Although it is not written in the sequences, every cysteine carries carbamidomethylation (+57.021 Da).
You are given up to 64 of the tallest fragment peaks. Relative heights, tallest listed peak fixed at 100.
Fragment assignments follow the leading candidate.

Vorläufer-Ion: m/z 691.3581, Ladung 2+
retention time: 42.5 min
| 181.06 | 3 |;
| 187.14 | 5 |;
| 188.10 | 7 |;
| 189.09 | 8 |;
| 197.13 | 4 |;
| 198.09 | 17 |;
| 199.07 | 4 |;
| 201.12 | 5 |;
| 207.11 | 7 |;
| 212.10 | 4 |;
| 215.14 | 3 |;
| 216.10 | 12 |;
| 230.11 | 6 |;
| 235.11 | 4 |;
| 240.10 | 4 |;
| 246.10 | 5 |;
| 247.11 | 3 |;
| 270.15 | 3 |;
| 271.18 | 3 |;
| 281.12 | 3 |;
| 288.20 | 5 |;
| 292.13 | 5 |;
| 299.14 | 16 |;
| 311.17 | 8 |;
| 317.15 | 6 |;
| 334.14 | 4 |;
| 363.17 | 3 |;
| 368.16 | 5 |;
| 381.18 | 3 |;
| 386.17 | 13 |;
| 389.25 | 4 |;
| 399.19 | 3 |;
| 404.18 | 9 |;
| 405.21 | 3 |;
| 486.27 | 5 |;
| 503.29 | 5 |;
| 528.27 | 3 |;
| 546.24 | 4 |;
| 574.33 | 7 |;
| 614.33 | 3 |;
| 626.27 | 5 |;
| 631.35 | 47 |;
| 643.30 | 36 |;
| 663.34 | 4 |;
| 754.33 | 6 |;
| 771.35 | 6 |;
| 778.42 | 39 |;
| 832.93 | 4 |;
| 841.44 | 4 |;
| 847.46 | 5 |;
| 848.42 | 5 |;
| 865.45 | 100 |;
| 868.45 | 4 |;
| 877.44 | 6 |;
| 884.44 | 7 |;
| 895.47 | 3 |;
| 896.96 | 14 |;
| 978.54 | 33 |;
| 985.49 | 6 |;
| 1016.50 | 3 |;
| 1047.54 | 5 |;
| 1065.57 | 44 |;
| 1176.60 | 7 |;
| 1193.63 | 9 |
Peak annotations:
m/z 187.14: int(TI-CO)
m/z 188.10: int(QS-CO)
m/z 189.09: b2
m/z 197.13: int(TI-H2O)
m/z 198.09: int(QS-H2O)
m/z 201.12: int(SL)
m/z 207.11: int(SF-CO)
m/z 212.10: int(TQ-H2O)
m/z 215.14: int(TI)
m/z 216.10: int(QS)
m/z 230.11: int(TQ)
m/z 235.11: int(SF)
m/z 271.18: y2-NH3
m/z 288.20: y2
m/z 292.13: int(SFG)
m/z 299.14: b3-H2O
m/z 317.15: b3
m/z 363.17: int(SFGA)
m/z 386.17: b4-H2O
m/z 389.25: y3
m/z 404.18: b4
m/z 486.27: y4-NH3
m/z 503.29: y4
m/z 574.33: y5
m/z 614.33: y6-NH3
m/z 631.35: y6
m/z 778.42: y7
m/z 848.42: y8-NH3
m/z 865.45: y8
m/z 978.54: y9
m/z 1065.57: y10
m/z 1176.60: y11-NH3
m/z 1193.63: y11
Peptide: STQSLSFGANTIR 0.99
PTMs: none | Calculated mass: 1380.6997 Da | Mass error: +1.4 ppm | Residues the ladder does not order: S1-T2, I12-R13

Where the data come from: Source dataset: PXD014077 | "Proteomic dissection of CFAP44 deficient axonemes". Sample origin: Leishmania mexicana MHOM/GT/2001/U1103. Promastigotes extracted with 1% octylglucoside, then 1M NaCl; flagellar skeletons purified by sucrose gradient centrifugation; FASP tryptic digestion; LC-MS/MS on Q Exactive; label-free quantitation (SINQ). Sample details: strain: MHOM/GT/2001/U1103 Cas9 T7; material: flagellar skeletons (axonemes) of promastigotes; genotype: parental (Cas9 T7); extract: detergent- and salt-insoluble flagellar skeleton fraction. The proteins underwent trypsin digestion. Instrument used: Q Exactive. Fragmentation used: HCD.